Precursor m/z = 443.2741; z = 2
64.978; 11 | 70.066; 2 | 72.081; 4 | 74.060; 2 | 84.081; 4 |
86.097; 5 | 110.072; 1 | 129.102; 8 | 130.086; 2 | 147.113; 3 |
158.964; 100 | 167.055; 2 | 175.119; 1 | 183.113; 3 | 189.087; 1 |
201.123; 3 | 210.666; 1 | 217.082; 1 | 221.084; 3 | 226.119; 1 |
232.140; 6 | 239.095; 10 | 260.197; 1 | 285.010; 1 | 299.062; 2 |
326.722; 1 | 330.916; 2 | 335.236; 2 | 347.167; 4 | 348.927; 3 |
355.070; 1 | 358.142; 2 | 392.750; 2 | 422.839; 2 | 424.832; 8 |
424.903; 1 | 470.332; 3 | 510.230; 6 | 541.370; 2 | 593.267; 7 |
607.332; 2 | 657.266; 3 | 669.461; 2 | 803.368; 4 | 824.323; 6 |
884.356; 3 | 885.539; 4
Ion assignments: P immonium at 70.066, a1 at 74.060, K-NH3 immonium at 84.081, L/I immonium at 86.097, y1-H2O at 129.102, y1-NH3 at 130.086, y1 at 147.113, a2 at 189.087, b2 at 217.082, y2 at 260.197, y6-NH3^2+ at 326.722, y6^2+ at 335.236, y7^2+ at 392.750, y4 at 470.332, y5 at 541.370, y6 at 669.461, prec at 885.539
Peptide matches:
1. TDKAPLLK (90%)
Mods: none
Formula: C40H72N10O12
Calculated monoisotopic mass: 884.5331 Da
Species: Nitrososphaera viennensis

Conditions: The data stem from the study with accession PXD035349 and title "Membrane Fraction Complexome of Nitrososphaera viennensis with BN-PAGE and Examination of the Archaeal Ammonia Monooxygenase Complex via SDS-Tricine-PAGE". The sample was obtained from Nitrososphaera viennensis EN76. Conditions of this sample: strain: EN76; material: membrane fraction; medium: freshwater medium with ammonium chloride and pyruvate; setting: continuous bioreactor culture; extract: n-dodecyl-beta-D-maltoside solubilised membrane proteins, gel bands. Enzyme: trypsin. The peptides were measured on Q Exactive HF. Multiply charged fragments may be listed at their singly charged m/z, since the data were charge-deconvoluted.